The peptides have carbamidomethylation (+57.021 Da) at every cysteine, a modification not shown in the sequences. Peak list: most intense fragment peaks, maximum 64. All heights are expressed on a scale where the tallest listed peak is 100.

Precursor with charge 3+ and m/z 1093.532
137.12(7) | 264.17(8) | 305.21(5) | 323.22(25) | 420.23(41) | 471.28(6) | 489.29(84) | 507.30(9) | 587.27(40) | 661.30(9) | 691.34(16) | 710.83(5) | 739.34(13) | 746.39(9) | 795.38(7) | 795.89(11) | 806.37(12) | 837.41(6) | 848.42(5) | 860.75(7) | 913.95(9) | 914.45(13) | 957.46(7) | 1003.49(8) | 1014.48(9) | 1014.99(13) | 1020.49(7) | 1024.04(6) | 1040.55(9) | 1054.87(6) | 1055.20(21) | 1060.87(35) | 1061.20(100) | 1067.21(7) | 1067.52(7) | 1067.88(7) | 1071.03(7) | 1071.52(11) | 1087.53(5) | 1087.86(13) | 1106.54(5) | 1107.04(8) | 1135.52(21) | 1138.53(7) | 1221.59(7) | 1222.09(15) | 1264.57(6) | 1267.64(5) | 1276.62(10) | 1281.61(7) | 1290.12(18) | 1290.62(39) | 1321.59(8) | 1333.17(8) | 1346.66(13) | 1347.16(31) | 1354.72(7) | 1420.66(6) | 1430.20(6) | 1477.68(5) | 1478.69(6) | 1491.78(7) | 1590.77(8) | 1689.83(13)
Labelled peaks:
1061.20: prec-H3PO4³⁺ 13C
489.29: y5-H3PO4
587.27: y5
1290.62: b24²⁺ 13C
1060.87: prec-H3PO4³⁺
1347.16: b25²⁺ 13C
323.22: y3
1135.52: b10
1290.12: b24²⁺
691.34: b6
1222.09: b23²⁺ 13C
1346.66: b25²⁺
1689.83: b16
914.45: b17²⁺ 13C
739.34: b14²⁺
1014.99: b19²⁺ 13C
1087.86: prec-NH3³⁺
806.37: b7
795.89: b15²⁺
1071.52: b20²⁺ 13C
1014.48: b19²⁺
746.39: y14-H3PO4²⁺
1040.55: y10-H3PO4
913.95: b17²⁺
661.30: b12²⁺
264.17: b2
1107.04: b21²⁺ 13C
1321.59: b12
1590.77: b15
957.46: b18²⁺
137.12: y1-H2O
1281.61: b24-NH3²⁺
795.38: y14²⁺
1020.49: b9
1354.72: y13-H3PO4
1221.59: b23²⁺
1491.78: y14-H3PO4
1138.53: y10
1071.03: b20²⁺
1264.57: b11
837.41: y7
1478.69: b27²⁺
1420.66: b13
305.21: y3-H2O
1106.54: b21²⁺
1477.68: b14
710.83: b13²⁺
1087.53: prec-H2O³⁺
Candidate peptides:
1. R[Label:13C(6)15N(4)]PTPNDDTLDEGVGLVHSNIATEHIPS[Phospho]PAK[Label:13C(6)15N(2)] - 0.95
Modified residues: a heavy SILAC label on R1, phosphorylation on S27 and a heavy SILAC label on K30
Molecular formula: C124[13C]12H219N34[15N]6O51P
Theoretical neutral mass: 3277.5735 Da
Share of listed intensity explained: 82%
Bonds covered: 20 of 29
Source protein: Hydroxymethylglutaryl-CoA synthase, cytoplasmic (HMGCS1, Q01581)
Protein positions: 469-498
Protein's organism: Homo sapiens
Observed mass: 3277.574 Da

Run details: Species: Homo sapiens. The spectra were recorded on Orbitrap Fusion.